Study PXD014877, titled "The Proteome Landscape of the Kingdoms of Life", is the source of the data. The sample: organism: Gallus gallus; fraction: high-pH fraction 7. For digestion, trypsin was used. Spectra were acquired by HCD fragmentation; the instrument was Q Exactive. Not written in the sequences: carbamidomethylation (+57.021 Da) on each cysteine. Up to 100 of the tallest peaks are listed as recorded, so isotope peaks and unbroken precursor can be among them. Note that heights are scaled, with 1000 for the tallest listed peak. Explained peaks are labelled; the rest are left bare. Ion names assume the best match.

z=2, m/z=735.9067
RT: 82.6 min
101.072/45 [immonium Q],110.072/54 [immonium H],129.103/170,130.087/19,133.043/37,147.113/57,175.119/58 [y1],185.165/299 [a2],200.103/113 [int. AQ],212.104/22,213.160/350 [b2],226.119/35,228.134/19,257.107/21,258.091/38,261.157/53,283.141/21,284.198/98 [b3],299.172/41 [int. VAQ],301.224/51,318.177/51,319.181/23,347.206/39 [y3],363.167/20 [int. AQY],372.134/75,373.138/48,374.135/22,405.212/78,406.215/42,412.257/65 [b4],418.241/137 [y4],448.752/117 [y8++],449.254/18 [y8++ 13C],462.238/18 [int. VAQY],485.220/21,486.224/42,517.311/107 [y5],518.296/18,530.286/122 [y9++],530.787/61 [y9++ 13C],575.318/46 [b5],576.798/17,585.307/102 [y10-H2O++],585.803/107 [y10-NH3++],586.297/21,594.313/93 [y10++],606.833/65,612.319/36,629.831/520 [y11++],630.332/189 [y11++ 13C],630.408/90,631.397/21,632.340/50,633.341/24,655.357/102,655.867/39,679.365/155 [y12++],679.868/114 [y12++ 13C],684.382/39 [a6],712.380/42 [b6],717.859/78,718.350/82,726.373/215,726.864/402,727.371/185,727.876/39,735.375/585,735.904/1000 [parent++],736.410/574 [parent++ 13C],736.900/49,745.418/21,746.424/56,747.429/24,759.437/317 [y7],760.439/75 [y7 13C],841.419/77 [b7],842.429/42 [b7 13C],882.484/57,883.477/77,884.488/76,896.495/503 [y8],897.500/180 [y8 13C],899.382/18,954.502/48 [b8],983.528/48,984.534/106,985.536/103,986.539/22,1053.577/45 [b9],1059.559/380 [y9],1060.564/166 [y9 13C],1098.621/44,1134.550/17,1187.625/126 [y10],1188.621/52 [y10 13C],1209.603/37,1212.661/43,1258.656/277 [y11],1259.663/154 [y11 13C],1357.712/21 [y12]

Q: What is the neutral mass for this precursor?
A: Subtract 1.00728 from the m/z and multiply the result by 2: 1469.799 Da.

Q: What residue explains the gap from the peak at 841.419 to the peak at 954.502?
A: It works out to 113.083, which fits leucine or isoleucine (L/I) (residue mass 113.084).

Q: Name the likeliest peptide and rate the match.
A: IVAQYHELVATAR (secure, 99%)
Likely co-fragmented peptide: CPNLTHLNLSGNK, 2+, precursor 734.37. Ions: y1 147.113, b2 258.091, y2 261.157, y3 318.177, b3 372.134, y4 405.212, b4 485.220, y5 518.296, y6 632.340, y7 745.418, y8 882.484, y9 983.528